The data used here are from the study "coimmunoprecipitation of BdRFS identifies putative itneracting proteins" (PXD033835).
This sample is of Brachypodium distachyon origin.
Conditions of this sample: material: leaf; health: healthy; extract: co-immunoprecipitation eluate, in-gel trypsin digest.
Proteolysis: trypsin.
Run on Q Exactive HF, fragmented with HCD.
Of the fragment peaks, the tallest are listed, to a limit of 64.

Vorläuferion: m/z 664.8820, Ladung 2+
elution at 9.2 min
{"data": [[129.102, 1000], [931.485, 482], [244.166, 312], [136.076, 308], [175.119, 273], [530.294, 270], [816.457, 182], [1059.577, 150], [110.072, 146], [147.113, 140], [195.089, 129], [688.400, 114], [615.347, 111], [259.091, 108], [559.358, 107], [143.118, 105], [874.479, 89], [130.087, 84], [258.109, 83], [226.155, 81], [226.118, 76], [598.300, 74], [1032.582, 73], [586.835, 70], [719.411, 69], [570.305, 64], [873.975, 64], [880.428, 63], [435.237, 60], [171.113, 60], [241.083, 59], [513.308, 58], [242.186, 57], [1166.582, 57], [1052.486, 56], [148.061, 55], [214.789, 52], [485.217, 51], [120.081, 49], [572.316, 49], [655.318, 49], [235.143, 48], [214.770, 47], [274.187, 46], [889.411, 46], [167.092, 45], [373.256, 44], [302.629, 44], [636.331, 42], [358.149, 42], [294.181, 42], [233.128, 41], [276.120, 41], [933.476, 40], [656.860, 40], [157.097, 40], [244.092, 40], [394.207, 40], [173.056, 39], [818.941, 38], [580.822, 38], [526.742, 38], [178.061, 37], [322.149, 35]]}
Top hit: VGIKDQESVVVR
Posterior probability: 0.99
Runners-up: none
PTMs: none | Calculated monoisotopic mass: 1327.7460 Da | Share of listed intensity explained: 51% | Bond coverage: 10 of 11 | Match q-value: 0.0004 | Taxon: Brachypodium distachyon | Neutral mass: 1327.749 Da | Residues the ladder does not order: S8-V9
What each peak is:
129.10: a2
931.49: y8
175.12: y1
530.29: y9²⁺
816.46: y7
1059.58: y9
688.40: y6
615.35: y11²⁺
559.36: y5
143.12: internal GI-CO
258.11: internal QE
586.84: y10²⁺
171.11: internal GI
513.31: b5
242.19: a3
274.19: y2
373.26: y3
157.10: b2
244.09: internal DQ